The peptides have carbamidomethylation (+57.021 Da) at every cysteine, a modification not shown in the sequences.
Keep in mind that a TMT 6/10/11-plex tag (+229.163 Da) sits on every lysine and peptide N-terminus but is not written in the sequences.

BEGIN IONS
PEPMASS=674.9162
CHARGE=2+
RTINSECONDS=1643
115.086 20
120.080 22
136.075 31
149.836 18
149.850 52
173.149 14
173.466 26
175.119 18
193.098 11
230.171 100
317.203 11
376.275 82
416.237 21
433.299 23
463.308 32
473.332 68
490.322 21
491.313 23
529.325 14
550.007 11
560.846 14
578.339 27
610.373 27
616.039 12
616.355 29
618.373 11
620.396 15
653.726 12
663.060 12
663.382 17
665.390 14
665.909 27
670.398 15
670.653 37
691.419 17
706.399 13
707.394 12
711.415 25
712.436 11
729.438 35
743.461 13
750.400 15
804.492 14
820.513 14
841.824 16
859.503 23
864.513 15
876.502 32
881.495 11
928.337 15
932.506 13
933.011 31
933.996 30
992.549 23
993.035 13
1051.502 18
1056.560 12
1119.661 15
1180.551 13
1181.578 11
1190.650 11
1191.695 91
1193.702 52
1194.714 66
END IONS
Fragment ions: 120.080 Imm-F, 230.171 tag ion, 376.275 y1, 416.237 b2, 473.332 y2, 529.325 b3, 616.355 b4, 620.396 y3, 665.909 p-H2O^2+, 711.415 b5-H2O, 729.438 b5, 820.513 y5, 876.502 b6
Proposed sequence: GELSIFPK
Confidence in the match: secure, 98%
Mods: only the fixed ones; Elemental formula: C58[13C]8H107N11[15N]2O16; Theoretical neutral mass: 1347.8168 Da; Error: +0.8 ppm; Matched intensity: 31%; Cleavages seen: 6 of 7; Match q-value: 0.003; Protein match: Lysine--tRNA ligase (CHLRE_03g160500v5, A8J7C8); Location: 202-209; Organism: Chlamydomonas reinhardtii; Order not fixed by the main ion series: G1-E2

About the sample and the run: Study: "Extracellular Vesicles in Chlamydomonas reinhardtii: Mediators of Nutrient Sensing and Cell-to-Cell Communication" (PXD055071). Biological source: Chlamydomonas reinhardtii. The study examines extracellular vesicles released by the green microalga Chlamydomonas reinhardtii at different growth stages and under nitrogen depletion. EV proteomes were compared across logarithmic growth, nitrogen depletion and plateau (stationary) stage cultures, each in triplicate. Sample details: material: extracellular vesicles from culture medium. Protease: trypsin. Instrument: Orbitrap Fusion; fragmentation: HCD.